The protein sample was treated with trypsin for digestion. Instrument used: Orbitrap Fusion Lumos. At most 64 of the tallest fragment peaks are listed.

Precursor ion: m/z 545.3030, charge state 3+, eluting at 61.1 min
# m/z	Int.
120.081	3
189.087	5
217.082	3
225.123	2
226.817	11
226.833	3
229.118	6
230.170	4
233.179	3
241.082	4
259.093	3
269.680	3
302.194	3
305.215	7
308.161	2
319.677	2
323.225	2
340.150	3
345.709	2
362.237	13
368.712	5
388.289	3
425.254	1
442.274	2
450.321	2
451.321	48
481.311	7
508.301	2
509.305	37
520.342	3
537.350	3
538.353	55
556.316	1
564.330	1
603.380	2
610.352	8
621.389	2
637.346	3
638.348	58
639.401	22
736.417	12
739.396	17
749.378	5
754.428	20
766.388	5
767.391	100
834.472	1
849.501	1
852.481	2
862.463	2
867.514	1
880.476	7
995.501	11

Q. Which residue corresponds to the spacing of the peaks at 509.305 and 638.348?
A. Observed difference: 129.043. Matching residue: glutamate (E). Residue mass: 129.043.

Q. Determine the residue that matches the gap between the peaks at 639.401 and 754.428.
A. It works out to 115.027, which fits aspartate (D) (residue mass 115.027).

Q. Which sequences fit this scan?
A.
1. (+304.21)-GFEELDTSK(+304.21) | confident, 99%

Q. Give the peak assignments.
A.
767.391 b4
638.348 b3
538.353 y2
451.321 y1
509.305 b2
639.401 y3
754.428 y4
739.396 a4
362.237 b1
736.417 y4-H2O
995.501 b6
610.352 a3
481.311 a2
880.476 b5
305.215 tag ion
229.118 int(LD)
189.087 int(TS)
368.712 y4-H2O^2
749.378 b4-H2O
241.082 int(EE-H2O)
269.680 y2^2
120.081 immonium F
259.093 int(EE)
217.082 int(DT)
520.342 y2-H2O
852.481 a5
621.389 y3-H2O
862.463 b5-H2O
425.254 y5-H2O^2
867.514 y5
849.501 y5-H2O

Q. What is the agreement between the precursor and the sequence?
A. The error is +1.0 ppm relative to the theoretical m/z of 545.3025.

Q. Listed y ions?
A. y1, y2, y3, y4 and y5.

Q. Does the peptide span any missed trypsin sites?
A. No site was missed.